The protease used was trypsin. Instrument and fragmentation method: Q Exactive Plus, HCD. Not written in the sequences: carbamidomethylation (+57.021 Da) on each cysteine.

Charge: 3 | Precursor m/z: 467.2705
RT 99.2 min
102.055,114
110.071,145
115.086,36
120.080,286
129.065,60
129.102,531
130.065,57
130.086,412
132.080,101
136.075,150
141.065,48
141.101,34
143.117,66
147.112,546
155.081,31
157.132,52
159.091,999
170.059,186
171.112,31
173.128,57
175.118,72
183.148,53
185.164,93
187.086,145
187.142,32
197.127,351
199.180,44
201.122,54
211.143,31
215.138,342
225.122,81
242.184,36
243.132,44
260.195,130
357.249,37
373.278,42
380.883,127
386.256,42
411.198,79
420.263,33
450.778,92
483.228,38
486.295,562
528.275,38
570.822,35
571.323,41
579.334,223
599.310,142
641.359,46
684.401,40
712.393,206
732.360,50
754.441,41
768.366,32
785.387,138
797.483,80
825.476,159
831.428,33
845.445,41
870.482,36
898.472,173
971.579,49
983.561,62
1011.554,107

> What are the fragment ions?
147.112: y1 +K; 260.195: y2 +L; 373.278: y3 +L; 187.142: y3++; 386.256: y6++ +RIE; 450.778: y7++ +E; 971.579: y8 +A; 486.295: y8++; 579.334: y9++ +W; 243.132: b2 +EL; 785.387: b6; 898.472: b7 +I; 129.102: y1-H2O; 130.086: y1-NH3; 242.184: y2-H2O; 570.822: y9-NH3++; 225.122: b2-H2O; 411.198: b3-H2O; 768.366: b6-NH3; 102.055: a1; 215.138: a2; 870.482: a7; 528.275: internal-ERIE; 159.091: imm W; 571.323: y9-NH3++ isotope

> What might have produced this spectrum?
{"ELWAERIELLK": "confident"}

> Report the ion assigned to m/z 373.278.
It is y3 at m/z 373.278: the last 3 residues (LLK), charge 1+.

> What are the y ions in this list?
y1, y2, y3, y6, y7, y8 and y9.